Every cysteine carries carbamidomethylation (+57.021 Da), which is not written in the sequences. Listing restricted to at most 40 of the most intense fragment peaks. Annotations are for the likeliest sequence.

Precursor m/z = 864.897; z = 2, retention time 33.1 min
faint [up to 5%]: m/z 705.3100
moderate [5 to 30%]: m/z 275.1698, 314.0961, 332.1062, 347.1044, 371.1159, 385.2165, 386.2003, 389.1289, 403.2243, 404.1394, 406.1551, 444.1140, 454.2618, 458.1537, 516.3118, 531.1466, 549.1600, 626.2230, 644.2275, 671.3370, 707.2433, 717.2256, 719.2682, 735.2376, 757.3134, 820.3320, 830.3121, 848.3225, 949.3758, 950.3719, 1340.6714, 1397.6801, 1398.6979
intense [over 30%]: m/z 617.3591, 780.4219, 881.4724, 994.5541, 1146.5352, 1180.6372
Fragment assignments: 275.1698: y2 +QK, 403.2243: y3 +Q, 516.3118: y4 +L, 617.3591: y5 +T, 780.4219: y6 +Y, 881.4724: y7 +T, 994.5541: y8 +I, 1180.6372: y9 +W, 1340.6714: y10 +C, 1397.6801: y11 +G, 332.1062: b3 +DSE, 389.1289: b4 +G, 549.1600: b5 +C, 735.2376: b6 +W, 848.3225: b7 +I, 949.3758: b8 +T, 385.2165: y3-H2O, 386.2003: y3-NH3, 314.0961: b3-H2O, 371.1159: b4-H2O, 531.1466: b5-H2O, 717.2256: b6-H2O, 830.3121: b7-H2O, 707.2433: a6, 820.3320: a7, 404.1394: int(GCW), 950.3719: b8 13C
Proposed peptides:
- DSEGCWITYTLQQK, confident
Formula: C75H113N19O26S
Theoretical neutral mass: 1727.7825 Da
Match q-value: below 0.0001
Source protein: Integrin beta-2 (Itgb2, P11835)
Protein positions: 668-681
Taxon: Mus musculus
Order taken from the database: D1-E3, Q13-K14

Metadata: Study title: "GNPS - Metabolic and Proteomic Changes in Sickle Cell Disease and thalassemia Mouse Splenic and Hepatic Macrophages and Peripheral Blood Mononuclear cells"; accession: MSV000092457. Sample: Mus musculus. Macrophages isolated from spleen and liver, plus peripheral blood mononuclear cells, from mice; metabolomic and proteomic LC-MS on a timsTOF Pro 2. Experimental condition: material: spleen macrophages; health: beta-thalassemia; genotype: Hbbth3/+ (heterozygous beta1/beta2 globin deletion). Digested with trypsin. MS instrument: timsTOF Pro 2.